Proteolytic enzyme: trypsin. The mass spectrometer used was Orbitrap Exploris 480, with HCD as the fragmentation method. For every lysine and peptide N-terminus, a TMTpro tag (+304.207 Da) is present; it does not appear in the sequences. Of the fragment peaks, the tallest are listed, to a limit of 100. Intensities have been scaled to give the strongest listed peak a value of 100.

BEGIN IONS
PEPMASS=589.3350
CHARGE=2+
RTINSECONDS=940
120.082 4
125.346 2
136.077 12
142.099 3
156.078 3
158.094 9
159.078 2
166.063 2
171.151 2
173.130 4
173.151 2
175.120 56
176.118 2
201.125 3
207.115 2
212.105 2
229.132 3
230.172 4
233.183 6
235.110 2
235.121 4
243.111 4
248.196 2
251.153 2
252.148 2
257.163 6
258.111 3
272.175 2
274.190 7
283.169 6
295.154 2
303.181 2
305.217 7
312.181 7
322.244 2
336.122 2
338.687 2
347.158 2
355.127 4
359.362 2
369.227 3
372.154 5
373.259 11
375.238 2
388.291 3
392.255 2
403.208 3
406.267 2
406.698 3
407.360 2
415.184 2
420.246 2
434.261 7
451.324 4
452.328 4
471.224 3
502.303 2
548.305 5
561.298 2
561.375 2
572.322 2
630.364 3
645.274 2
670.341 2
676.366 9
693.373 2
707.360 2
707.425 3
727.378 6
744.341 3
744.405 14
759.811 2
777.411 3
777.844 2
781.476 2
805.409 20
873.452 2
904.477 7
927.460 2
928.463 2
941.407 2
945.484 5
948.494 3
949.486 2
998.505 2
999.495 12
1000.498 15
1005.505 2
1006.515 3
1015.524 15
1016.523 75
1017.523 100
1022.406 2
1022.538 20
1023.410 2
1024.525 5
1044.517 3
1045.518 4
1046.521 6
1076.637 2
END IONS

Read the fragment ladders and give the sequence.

The precursor's neutral mass is 1176.655 Da, given m/z 589.3350 and charge 2+.

y ions in order from the C-terminus, measured from water plus a proton (19.018):
y1 175.120: +156.102 = R
y2 274.190: +99.070 = V
y3 373.259: +99.069 = V
y4 502.303: +129.044 = E
y5 630.364: +128.061 = Q
y6 744.405: +114.041 = N
From the last y ion to the intact peptide (MH+): 433.26 = E with the terminal +304.21

b series from the N-terminal end, starting value H+ (1.007):
b1 434.261: +433.254 = E with the terminal +304.21
b2 548.305: +114.044 = N
b3 676.366: +128.061 = Q
b4 805.409: +129.043 = E
b5 904.477: +99.068 = V
Subtract the last b ion from the whole peptide (MH+, less water): 255.18 = a gap, perhaps R + V

ENQEVVR is the matched peptide, and its calculated mass is 1176.642 Da.

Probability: 0.99
Assignments:
y1-NH3 158.09
y1 175.12
y2-NH3 257.16
y2 274.19
intact tag 305.22
internal NQE 372.15
y3 373.26
a1 406.27
b1 434.26
internal NQEV 471.22
y4 502.30
b2 548.31
y5 630.36
b3 676.37
y6-NH3 727.38
y6 744.41
a4 777.41
b4 805.41
b5 904.48